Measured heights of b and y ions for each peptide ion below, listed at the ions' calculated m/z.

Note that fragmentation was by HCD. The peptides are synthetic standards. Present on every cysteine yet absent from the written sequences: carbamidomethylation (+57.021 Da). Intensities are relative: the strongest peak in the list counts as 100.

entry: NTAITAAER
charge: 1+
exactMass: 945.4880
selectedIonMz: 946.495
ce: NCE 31
mz_values: [175.119, 216.098, 287.135, 400.219, 446.236, 501.267, 572.304, 643.341, 731.405]
intensity_values: [100, 35, 58, 24, 13, 20, 18, 15, 13]
ann: ["y1", "b2", "b3", "b4", "y4", "b5", "b6", "b7", "y7"]

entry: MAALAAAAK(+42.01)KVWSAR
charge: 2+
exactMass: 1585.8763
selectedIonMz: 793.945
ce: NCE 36
mz_values: [175.119, 203.085, 246.156, 274.122, 333.188, 387.206, 458.243, 458.772, 494.290, 519.267, 529.280, 529.809, 565.327, 600.317, 600.846, 618.336, 657.388, 692.907, 728.425, 746.431, 916.536, 987.573, 1058.611, 1068.623, 1129.648, 1200.685, 1313.769, 1384.806, 1455.843]
intensity_values: [11, 60, 4, 100, 10, 12, 8, 2, 2, 21, 7, 6, 10, 4, 11, 23, 5, 6, 2, 29, 32, 54, 63, 1, 80, 86, 16, 11, 2]
ann: ["y1", "b2", "y2", "b3", "y3", "b4", "b5", "y7++", "y8++", "y4", "b6", "y9++", "y10++", "b7", "y11++", "y5", "y12++", "y13++", "y14++", "y6", "y7", "y8", "y9", "b11", "y10", "y11", "y12", "y13", "y14"]

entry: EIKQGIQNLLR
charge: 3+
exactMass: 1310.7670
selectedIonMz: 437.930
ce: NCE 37
mz_values: [175.119, 201.147, 243.134, 288.203, 401.287, 515.330, 535.327, 556.309, 643.389, 669.393, 756.473, 797.452, 813.494, 941.553]
intensity_values: [99, 2, 2, 60, 43, 100, 2, 11, 57, 3, 3, 1, 18, 9]
ann: ["y1", "y3++", "b2", "y2", "y3", "y4", "y9++", "b5", "y5", "b6", "y6", "b7", "y7", "y8"]

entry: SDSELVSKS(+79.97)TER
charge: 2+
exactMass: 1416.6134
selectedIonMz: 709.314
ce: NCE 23
mz_values: [175.119, 304.162, 405.209, 419.141, 500.247, 532.225, 564.768, 572.208, 608.284, 631.293, 700.303, 718.325, 787.335, 846.420, 886.403, 999.487]
intensity_values: [17, 6, 13, 14, 6, 27, 6, 11, 69, 26, 100, 6, 52, 7, 26, 12]
ann: ["y1", "y2", "y3", "b4", "y8++", "b5", "y9++", "y4", "y10++", "b6", "y5", "b7", "y6", "b8", "y7", "y8"]

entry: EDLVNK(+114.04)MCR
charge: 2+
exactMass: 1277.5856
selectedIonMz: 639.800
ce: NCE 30
mz_values: [175.119, 245.077, 335.150, 358.161, 411.689, 457.229, 461.223, 466.190, 517.765, 708.328, 822.371, 921.439, 1034.523]
intensity_values: [12, 34, 12, 25, 4, 3, 7, 27, 8, 22, 100, 39, 8]
ann: ["y1", "b2", "y2", "b3", "y5++", "b4", "y6++", "y3", "y7++", "y4", "y5", "y6", "y7"]